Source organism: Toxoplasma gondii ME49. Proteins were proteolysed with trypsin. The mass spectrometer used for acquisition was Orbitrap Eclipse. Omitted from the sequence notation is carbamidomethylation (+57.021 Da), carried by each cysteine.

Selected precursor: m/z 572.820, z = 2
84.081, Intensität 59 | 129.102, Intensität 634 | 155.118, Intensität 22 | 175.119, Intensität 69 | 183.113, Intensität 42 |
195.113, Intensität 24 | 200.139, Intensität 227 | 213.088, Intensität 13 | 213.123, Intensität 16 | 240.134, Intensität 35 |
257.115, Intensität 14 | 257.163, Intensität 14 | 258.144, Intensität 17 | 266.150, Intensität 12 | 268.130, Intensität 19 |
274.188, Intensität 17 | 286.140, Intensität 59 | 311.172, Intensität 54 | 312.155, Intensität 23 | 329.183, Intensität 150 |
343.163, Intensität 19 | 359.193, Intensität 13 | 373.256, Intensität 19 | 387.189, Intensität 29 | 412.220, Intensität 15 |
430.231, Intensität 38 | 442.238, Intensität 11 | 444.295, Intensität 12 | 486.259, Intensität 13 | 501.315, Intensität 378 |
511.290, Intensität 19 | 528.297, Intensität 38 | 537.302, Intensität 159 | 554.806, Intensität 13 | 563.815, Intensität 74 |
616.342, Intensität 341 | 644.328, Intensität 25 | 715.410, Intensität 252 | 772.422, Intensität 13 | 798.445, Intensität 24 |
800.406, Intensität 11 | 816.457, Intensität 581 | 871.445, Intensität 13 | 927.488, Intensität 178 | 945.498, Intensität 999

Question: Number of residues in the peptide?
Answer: Residue count: 11.

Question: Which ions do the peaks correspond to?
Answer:
175.119 y1
274.188 y2
373.256 y3
444.295 y4
501.315 y5
616.342 y6
715.410 y7
816.457 y8
945.498 y9
537.302 y10++
200.139 b2
329.183 b3
430.231 b4
644.328 b6
871.445 b9
257.163 y2-NH3
798.445 y8-H2O
927.488 y9-H2O
528.297 y10-H2O++
183.113 b2-NH3
311.172 b3-H2O
312.155 b3-NH3
412.220 b4-H2O
511.290 b5-H2O
563.815 prec-H2O++
240.134 int. KE-H2O
258.144 int. KE
343.163 int. VDGA
359.193 int. KET
84.081 imm(K-NH3)

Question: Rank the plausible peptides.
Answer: AKETVDGAVVR
Posterior probability: 99%

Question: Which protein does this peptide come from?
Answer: SAG-related sequence SRS44 (SRS44, S8EZL1), residues 1508 to 1518.

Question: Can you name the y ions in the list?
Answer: y1, y2, y3, y4, y5, y6, y7, y8, y9 and y10.